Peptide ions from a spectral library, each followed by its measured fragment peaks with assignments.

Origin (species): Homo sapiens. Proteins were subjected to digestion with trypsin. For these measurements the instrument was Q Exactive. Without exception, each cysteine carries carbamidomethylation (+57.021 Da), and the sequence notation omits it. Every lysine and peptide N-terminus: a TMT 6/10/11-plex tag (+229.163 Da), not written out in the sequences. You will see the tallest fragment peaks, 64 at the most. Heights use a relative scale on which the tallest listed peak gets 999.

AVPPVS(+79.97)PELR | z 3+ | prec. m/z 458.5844
<pre>
    112.086;10 "Imm-R-NH3"
    116.070;12
    139.086;14
    156.112;15
    158.092;33 "y1-NH3"
    167.081;46
    173.149;85
    175.118;107 "y1"
    186.643;23
    195.076;30
    197.128;14 "internal VP"
    199.107;17 "internal PE-CO"
    200.131;212
    201.139;10
    210.112;30
    227.102;27 "internal PE"
    230.169;111 "tag ion"
    248.180;20
    249.167;29
    252.158;26
    257.652;35 "y4(2+)"
    266.149;25
    268.140;13
    270.182;10
    271.175;30 "y2-NH3"
    273.211;107 "a1"
    278.137;25
    286.150;214
    288.202;145 "y2"
    296.123;45
    300.203;19
    301.206;431 "b1"
    306.133;18
    320.184;12
    324.118;35
    338.208;16
    344.175;14
    356.180;12
    363.201;18
    366.203;11
    372.279;181 "a2"
    376.273;11
    390.224;19 "y7-H3PO4(2+)"
    399.233;11 "y3-H2O"
    399.271;38
    400.274;999 "b2"
    417.244;48 "y3"
    497.270;14 "y4-NH3"
    497.326;10 "b3"
    514.296;107 "y4"
    565.307;14
    566.291;25
    581.302;15
    583.317;109 "y5-H3PO4"
    611.313;24
    682.385;114 "y6-H3PO4"
    749.427;17
    779.438;157 "y7-H3PO4"
</pre>
ID confidence: 99%

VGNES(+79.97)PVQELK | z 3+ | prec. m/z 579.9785
<pre>
    110.071;44
    112.050;29
    120.081;49
    136.061;29
    136.075;65
    139.086;47
    152.056;29
    153.065;26
    167.081;123
    169.133;78 "internal PV-CO"
    173.149;56
    175.118;89
    176.159;27
    195.076;51
    197.128;47 "internal PV"
    212.102;56
    213.086;27
    214.097;68
    230.170;429 "tag ion"
    240.097;49 "internal QE-H2O"
    241.081;55
    248.180;30
    250.118;165
    252.076;53
    258.108;34 "internal QE"
    272.171;30
    278.113;26
    301.243;69 "a1"
    318.170;40
    329.237;104 "b1"
    361.212;49
    364.728;124 "y4-H2O(2+)"
    366.204;32
    366.696;390
    375.210;346
    375.702;318
    376.275;656 "y1"
    383.713;42
    384.215;999
    386.259;122 "b2"
    398.212;126
    403.286;80
    416.233;54
    425.237;30
    433.749;113
    472.307;101 "a3"
    489.358;423 "y2"
    500.302;365 "b3"
    600.389;48 "y3-H2O"
    601.348;68 "a4"
    611.335;35 "b4-H2O"
    618.401;267 "y3"
    629.343;75 "b4"
    653.267;28
    698.365;295 "b5-H3PO4"
    716.375;45
    728.446;32 "y4-H2O"
    729.431;175 "y4-NH3"
    746.459;212 "y4"
    767.420;41
    795.417;179 "b6-H3PO4"
    845.526;27 "y5"
    866.490;106
    894.485;91 "b7-H3PO4"
</pre>
ID confidence: 99%